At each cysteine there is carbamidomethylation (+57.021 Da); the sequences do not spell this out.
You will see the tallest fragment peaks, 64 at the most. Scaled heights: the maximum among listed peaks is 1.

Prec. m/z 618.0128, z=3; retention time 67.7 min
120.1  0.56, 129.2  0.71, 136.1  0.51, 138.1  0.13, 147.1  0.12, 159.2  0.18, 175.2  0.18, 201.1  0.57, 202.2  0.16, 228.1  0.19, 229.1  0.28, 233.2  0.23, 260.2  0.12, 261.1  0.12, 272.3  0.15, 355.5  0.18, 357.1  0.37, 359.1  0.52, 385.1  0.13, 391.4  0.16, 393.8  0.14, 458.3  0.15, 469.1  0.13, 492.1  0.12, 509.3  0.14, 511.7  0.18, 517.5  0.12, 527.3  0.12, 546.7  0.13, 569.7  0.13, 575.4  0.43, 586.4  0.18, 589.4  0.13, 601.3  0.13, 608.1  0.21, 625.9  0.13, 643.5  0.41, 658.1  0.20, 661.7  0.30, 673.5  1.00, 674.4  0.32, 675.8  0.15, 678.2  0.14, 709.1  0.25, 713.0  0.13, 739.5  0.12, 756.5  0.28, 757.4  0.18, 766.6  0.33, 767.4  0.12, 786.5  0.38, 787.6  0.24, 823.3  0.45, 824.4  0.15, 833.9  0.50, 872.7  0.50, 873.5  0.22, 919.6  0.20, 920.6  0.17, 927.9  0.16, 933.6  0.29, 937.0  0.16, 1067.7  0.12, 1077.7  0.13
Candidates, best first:
1. KLGTQDLYFISQTPLK | 0.99
Modifications: none; Chemical formula: C86H138N20O25; Error: +1.3 ppm; Share of listed intensity explained: 44%; Bonds covered: 11 of 15; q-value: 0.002; Order taken from the database: K1-T4, Q5-D6
Ions assigned:
imm(F) 120.1
y1-18 129.2
imm(Y) 136.1
y1 147.1
b4^2 201.1
y2 260.2
y3 357.1
y7^2 393.8
y4 458.3
y5 586.4
b6 643.5
y6 673.5
y6 isotope 674.4
b13-18^2 or b7-17 739.5
b7 756.5
b7 isotope 757.4
y7 786.5
y7 isotope 787.6
b8 919.6
y8 933.6

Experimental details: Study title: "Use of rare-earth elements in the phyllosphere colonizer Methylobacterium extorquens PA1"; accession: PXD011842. The origin of the sample is Methylorubrum extorquens PA1. Sample details: strain: PA1; material: bacterial cells. Proteolysis was carried out with trypsin. These are HCD spectra acquired on Orbitrap Fusion. Fragment tolerance: 0.5 m/z.